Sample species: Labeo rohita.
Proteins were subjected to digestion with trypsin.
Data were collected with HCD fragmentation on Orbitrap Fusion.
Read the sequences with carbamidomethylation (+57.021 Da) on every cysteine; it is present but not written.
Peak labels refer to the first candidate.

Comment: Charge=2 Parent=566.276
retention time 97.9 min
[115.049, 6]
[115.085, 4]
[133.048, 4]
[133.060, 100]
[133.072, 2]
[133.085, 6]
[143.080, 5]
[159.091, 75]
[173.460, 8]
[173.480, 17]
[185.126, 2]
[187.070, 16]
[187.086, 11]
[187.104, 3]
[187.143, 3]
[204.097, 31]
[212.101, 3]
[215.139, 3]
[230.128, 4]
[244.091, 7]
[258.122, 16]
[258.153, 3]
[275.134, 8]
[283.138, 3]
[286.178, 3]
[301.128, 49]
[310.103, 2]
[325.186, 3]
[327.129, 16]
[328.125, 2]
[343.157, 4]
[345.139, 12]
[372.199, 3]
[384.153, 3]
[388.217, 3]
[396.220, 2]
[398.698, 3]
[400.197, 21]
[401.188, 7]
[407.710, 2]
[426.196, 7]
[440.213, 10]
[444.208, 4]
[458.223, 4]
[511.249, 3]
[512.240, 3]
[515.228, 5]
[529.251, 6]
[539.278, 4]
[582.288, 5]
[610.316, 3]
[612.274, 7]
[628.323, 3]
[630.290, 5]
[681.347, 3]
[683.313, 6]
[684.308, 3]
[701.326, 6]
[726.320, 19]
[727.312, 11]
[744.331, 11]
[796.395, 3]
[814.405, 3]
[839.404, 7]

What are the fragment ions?
133.060 y1 +N, 204.097 y2 +A, 275.134 y3 +A, 388.217 y4 +I, 115.049 b1 +[Carbamyl]-A, 301.128 b2 +W, 400.197 b3 +V, 515.228 b4 +D, 744.331 b6 +QT, 187.070 y2-NH3, 726.320 b6-H2O, 839.404 b7-H2O, 372.199 a3, 115.085 internal-AA-CO, 143.080 internal-AA, 185.126 internal-IA, 187.143 internal-TI-CO, 215.139 internal-TI, 244.091 internal-DQ, 327.129 internal-DQT-H2O, 343.157 internal-VDQ, 345.139 internal-DQT, 444.208 internal-VDQT, 458.223 internal-DQTI, 159.091 Imm-W

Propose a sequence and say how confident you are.
[Carbamyl]-AWVDQTIAAN [90%]

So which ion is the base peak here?
Ion y1 is the peak at m/z 133.060: the last residue (N), charge 1+.